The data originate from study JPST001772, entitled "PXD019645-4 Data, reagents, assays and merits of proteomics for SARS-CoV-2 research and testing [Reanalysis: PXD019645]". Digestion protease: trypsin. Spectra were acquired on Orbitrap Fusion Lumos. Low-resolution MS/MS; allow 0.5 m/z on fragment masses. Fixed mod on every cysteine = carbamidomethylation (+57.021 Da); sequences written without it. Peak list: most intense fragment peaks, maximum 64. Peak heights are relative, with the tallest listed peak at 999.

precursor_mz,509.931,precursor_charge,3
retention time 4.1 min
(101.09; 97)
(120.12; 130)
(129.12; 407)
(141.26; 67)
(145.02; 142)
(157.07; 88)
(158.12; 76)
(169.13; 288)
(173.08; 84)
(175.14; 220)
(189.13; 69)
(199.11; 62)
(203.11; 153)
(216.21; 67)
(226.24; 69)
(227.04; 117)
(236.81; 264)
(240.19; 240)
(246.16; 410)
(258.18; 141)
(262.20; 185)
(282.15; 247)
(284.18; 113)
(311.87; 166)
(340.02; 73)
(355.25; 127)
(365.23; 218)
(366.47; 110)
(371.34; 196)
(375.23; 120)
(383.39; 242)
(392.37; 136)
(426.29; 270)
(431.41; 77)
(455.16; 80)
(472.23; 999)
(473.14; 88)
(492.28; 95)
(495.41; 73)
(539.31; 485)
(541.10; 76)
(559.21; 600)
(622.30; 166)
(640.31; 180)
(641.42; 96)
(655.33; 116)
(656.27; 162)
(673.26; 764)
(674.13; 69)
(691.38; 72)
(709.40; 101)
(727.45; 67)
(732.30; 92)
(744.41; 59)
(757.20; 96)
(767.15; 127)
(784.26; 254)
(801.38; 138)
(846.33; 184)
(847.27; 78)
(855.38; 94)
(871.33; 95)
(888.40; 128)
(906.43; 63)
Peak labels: 175.14 -> y1, 246.16 -> y2, 375.23 -> y3, 472.23 -> y4, 236.81 -> y4^2+, 559.21 -> y5, 673.26 -> y6, 801.38 -> y7, 888.40 -> y8, 495.41 -> y9^2+, 258.18 -> b2, 426.29 -> b4, 539.31 -> b5, 640.31 -> b6, 727.45 -> b7, 855.38 -> b8, 157.07 -> y1-18, 455.16 -> y4-17, 655.33 -> y6-18, 656.27 -> y6-17, 392.37 -> y7-18^2+, 691.38 -> y13-18^2+, 240.19 -> b2-18, 622.30 -> b6-18, 709.40 -> b7-18, 101.09 -> a1, 355.25 -> b3 or b7-18^2+, 473.14 -> y4 13C, 641.42 -> b6 13C, 674.13 -> y6 13C
Rank 1: KEPAITSQNSPEAR (confidence 99%)
PTMs: none
Formula: C63H106N20O24
Calculated mass: 1526.7689 Da
Stretches of unproven order: K1-E2, P3-A4